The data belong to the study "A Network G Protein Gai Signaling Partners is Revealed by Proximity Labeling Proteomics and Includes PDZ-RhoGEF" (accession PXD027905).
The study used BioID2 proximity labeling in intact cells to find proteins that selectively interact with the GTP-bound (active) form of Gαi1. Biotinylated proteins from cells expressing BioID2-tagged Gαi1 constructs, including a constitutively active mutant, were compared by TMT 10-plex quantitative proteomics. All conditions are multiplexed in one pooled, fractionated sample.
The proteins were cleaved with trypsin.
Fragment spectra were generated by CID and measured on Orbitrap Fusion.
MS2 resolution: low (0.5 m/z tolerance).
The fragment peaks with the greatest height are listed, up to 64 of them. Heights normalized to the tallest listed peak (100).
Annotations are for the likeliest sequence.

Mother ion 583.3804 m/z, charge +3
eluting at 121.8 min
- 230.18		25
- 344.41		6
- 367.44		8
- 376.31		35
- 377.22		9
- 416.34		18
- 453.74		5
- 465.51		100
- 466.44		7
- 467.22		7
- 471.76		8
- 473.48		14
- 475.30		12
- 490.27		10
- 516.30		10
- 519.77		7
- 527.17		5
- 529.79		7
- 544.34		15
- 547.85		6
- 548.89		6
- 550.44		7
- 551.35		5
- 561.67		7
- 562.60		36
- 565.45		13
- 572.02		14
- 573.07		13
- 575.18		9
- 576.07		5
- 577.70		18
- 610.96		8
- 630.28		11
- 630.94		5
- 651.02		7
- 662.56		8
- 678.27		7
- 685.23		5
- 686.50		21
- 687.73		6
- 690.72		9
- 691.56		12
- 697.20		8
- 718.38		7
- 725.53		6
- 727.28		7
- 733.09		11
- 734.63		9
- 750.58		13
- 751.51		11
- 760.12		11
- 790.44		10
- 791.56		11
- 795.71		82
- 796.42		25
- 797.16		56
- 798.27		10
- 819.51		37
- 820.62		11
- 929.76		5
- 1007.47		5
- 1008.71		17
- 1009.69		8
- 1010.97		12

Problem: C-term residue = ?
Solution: It is lysine (K).

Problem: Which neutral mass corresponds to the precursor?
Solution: From (m/z − 1.00728) × 3 we get 1747.119 Da.

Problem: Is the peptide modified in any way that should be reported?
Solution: Yes. Modification list: a TMT 6/10/11-plex tag on the N-terminus, a TMT 6/10/11-plex tag on K8 and a TMT 6/10/11-plex tag on K9.

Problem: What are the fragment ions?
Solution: 465.51: y4 2+, 819.51: b5, 376.31: y1, 686.50: y8 2+, 630.28: y7 2+, 820.62: b5 13C, 490.27: b2, 367.44: y2 2+, 529.79: y5 2+, 929.76: y4

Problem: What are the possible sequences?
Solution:
1. [TMT6plex]-FLSLEPVK[TMT6plex]K[TMT6plex] (99%)

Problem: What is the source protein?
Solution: G1/S-specific cyclin-D1 (CCND1, P24385), residues 88 to 96.

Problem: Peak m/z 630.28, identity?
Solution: What appears at m/z 630.28 is y7 2+, namely the last 7 residues (SLEPVKK), charge 2+.

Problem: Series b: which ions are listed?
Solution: b2 and b5.